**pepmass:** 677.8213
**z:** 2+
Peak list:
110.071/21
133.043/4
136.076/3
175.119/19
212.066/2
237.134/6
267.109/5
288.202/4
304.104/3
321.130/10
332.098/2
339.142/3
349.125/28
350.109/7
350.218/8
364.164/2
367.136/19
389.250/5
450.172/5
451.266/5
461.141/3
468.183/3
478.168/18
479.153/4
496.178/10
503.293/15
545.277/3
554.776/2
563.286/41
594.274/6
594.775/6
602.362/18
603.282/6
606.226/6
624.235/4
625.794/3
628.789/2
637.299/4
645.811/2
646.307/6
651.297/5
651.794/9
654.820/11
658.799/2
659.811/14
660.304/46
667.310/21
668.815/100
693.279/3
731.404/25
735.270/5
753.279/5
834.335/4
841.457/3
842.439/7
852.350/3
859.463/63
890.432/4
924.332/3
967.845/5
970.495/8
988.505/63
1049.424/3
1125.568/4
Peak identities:
  175.119 y1
  288.202 y2
  389.250 y3
  503.293 y4
  602.362 y5
  731.404 y6
  859.463 y7
  988.505 y8
  1125.568 y9
  563.286 y9++
  367.136 b3
  496.178 b4
  624.235 b5
  753.279 b6
  852.350 b7
  841.457 y7-H2O
  842.439 y7-NH3
  970.495 y8-H2O
  554.776 y9-NH3++
  212.066 b2-H2O
  349.125 b3-H2O
  350.109 b3-NH3
  478.168 b4-H2O
  479.153 b4-NH3
  606.226 b5-H2O
  735.270 b6-H2O
  834.335 b7-H2O
  1049.424 b9-H2O
  339.142 a3
  468.183 a4
  668.815 precursor-H2O++
  267.109 internal HE
  110.071 imm H
Proposed peptide: (fo)-SNHEQEVNTLR
Estimated probability: 45%
Alternatives: S(fo)NHEQEVNTLR (prob. 45%)
Protein match: Keratin, type I cuticular Ha1 (KRT31, Q15323)
Location: 192-202

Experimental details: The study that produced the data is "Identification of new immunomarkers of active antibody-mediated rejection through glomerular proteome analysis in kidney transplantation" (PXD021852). Taxon: Homo sapiens. For digestion, trypsin was used. Instrument = Orbitrap Fusion Lumos.